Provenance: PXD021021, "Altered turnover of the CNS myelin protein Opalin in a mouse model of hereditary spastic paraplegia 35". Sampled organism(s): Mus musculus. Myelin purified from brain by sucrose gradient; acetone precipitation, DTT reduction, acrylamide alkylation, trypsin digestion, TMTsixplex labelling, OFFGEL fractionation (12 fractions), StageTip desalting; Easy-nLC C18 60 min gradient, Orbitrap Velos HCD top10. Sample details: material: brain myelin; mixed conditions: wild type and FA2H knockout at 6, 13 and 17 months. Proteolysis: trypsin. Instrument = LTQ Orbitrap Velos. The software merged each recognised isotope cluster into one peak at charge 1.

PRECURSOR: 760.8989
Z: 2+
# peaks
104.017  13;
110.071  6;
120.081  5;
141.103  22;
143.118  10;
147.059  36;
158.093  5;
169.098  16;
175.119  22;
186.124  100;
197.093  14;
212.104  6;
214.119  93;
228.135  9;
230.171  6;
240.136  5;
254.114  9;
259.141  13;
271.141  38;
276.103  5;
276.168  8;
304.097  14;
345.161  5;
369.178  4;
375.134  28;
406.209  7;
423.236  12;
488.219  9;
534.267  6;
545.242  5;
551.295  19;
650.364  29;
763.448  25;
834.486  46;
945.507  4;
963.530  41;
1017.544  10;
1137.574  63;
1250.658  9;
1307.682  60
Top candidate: NVGLC[Propionamide]EAIVQFTR (secure)
Mods: propionamide on C5; Calculated mass: 1519.7817 Da; Error: +1.0 ppm; Explained intensity: 83%; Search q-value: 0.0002; Organism: Mus musculus; Measured neutral mass: 1519.783 Da; Order taken from the database: N1-V2
What each peak is:
120.081,immonium F
158.093,y1-NH3
175.119,y1
186.124,a2
197.093,b2-NH3
214.119,b2
228.135,int VQ
254.114,b3-NH3
259.141,y2-NH3
271.141,b3
276.103,int C[Propionamide]E-CO
276.168,y2
304.097,int C[Propionamide]E
345.161,int GLC[Propionamide]
375.134,int C[Propionamide]EA
406.209,y3-NH3
423.236,y3
488.219,int LC[Propionamide]EA
534.267,y4-NH3
551.295,y4
650.364,y5
763.448,y6
834.486,y7
963.530,y8
1137.574,y9
1250.658,y10
1307.682,y11